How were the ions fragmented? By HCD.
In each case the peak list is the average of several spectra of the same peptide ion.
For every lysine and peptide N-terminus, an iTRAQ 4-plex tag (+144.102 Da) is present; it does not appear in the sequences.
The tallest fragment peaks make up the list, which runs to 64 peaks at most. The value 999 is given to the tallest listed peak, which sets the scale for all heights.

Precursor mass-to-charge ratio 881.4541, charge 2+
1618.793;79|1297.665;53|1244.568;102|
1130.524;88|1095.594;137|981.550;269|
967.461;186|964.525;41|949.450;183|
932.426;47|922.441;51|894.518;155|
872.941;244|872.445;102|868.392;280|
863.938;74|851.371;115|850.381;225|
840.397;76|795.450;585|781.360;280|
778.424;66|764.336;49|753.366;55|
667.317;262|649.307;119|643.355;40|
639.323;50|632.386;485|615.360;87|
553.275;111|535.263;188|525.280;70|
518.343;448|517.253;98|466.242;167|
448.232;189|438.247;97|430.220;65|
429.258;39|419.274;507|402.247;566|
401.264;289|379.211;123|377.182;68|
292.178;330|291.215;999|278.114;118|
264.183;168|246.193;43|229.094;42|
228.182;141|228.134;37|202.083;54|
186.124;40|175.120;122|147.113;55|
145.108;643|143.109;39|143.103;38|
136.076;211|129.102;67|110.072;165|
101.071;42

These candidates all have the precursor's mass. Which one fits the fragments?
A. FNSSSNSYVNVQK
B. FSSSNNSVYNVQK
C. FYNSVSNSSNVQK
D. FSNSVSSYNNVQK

B, i.e. FSSSNNSVYNVQK. The counts of b and y ions that match are 13 for A, 18 for B, 7 for C and 8 for D.

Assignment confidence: 99%
Ions assigned: 101.071 (immonium Q), 136.076 (immonium Y), 145.108 (intact tag), 202.083 (int(SN)), 228.134 (int(VQ)), 229.094 (int(NN)), 264.183 (a1), 278.114 (int(YN)), 291.215 (y1), 292.178 (b1), 377.182 (int(VYN)), 379.211 (b2), 401.264 (y2-18), 402.247 (y2-17), 419.274 (y2), 438.247 (a3), 448.232 (b3-18), 466.242 (b3), 518.343 (y3), 525.280 (a4), 535.263 (b4-18), 553.275 (b4), 615.360 (y4-17), 632.386 (y4), 639.323 (a5), 649.307 (b5-18), 667.317 (b5), 753.366 (a6), 764.336 (b6-17), 778.424 (y5-17), 781.360 (b6), 795.450 (y5), 840.397 (a7), 850.381 (b7-18), 851.371 (b7-17), 868.392 (b7), 872.445 (p-18^2), 872.941 (p-17^2), 894.518 (y6), 949.450 (b8-18), 964.525 (y7-17), 967.461 (b8), 981.550 (y7), 1095.594 (y8), 1130.524 (b9), 1244.568 (b10)